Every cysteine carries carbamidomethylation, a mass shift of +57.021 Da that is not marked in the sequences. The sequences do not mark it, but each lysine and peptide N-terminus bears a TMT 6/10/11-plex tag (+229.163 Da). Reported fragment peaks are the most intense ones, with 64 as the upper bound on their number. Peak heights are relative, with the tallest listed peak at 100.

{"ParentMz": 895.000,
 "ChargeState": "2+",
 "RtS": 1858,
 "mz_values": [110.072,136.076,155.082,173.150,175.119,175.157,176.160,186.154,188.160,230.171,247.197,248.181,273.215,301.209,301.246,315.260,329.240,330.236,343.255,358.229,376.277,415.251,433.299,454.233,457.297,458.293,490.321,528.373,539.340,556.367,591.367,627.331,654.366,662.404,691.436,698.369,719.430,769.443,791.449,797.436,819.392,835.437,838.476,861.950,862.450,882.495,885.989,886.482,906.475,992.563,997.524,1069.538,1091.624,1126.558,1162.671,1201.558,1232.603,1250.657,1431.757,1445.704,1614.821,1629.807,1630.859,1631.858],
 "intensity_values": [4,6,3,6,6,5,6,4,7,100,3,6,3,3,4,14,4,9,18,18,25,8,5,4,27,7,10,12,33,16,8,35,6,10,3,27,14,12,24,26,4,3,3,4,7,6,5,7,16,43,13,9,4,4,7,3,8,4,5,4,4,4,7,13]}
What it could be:
* QGPDAVPGALDYK - high, 99%
PTMs: only the fixed ones
Explained intensity: 53%
Organism: Homo sapiens
Cleavage: one end was not made by the enzyme
Peak annotations: 376.277 -> y1, 539.340 -> y2, 654.366 -> y3, 992.563 -> y7, 1091.624 -> y8, 1162.671 -> y9, 1431.757 -> y12, 358.229 -> b1, 415.251 -> b2, 627.331 -> b4, 698.369 -> b5, 797.436 -> b6, 1250.657 -> b11, 330.236 -> a1, 769.443 -> a6, 885.989 -> precursor-H2O++, 886.482 -> precursor-NH3++, 454.233 -> PGALD internal, 136.076 -> imm. Y, 230.171 -> cleaved tag

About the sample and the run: Source species: Homo sapiens. Sample conditions: run type: fraction series; material: synovial tissue; mixed groups: rheumatoid arthritis pools and osteoarthritis pools; extract: high pH reversed-phase peptide fraction. Protease for the digest: trypsin. The measurements used Q Exactive as the mass spectrometer and HCD for fragmentation.